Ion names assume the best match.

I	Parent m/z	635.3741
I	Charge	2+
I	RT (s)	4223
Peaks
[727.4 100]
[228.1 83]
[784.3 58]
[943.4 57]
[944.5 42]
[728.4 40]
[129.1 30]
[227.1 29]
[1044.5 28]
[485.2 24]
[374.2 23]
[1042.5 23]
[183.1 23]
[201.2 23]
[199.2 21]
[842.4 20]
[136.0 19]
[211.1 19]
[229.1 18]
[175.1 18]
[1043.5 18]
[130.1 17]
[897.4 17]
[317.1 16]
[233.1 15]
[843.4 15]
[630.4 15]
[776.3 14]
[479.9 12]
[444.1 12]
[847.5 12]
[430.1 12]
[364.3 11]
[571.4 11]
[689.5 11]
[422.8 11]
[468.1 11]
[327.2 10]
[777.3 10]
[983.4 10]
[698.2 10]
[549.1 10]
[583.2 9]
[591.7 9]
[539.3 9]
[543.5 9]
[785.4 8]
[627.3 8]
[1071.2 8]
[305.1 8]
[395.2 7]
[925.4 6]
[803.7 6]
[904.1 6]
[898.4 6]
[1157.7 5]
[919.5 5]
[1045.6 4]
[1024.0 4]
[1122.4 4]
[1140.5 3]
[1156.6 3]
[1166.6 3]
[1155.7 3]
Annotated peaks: 317.1 y3 +GLK; 430.1 y4 +L; 630.4 y6 +SL; 727.4 y7 +P; 364.3 y7^2; 842.4 y8 +D; 943.4 y9 +T; 1042.5 y10 +V; 1156.6 y11 +N; 228.1 b2 +LN; 327.2 b3 +V; 129.1 y1-H2O; 211.1 b2-NH3; 728.4 y7 isotope; 944.5 y9 isotope; 1043.5 y10 isotope
Candidates:
  LNVTDPSLLGLK (almost certain)
Mods: none; Elemental formula: C57H100N14O18; Mass error: -0.3 ppm; Share of listed intensity explained: 45%; Neutral mass: 1268.734 Da; Residues whose order the peaks leave open: S7-L8, G10-K12

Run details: The sample was taken from Xenopus laevis. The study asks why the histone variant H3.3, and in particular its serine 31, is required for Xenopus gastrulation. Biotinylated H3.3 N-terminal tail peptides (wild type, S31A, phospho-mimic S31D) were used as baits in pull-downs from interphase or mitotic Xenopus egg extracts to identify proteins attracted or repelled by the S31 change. The sample: material: egg extract; extract: biotinylated H3.3 N-terminal tail peptide pull-down, streptavidin beads. Protease used: trypsin. MS2 spectra: HCD, acquired on Orbitrap Fusion. Fragment tolerance: 0.5 m/z.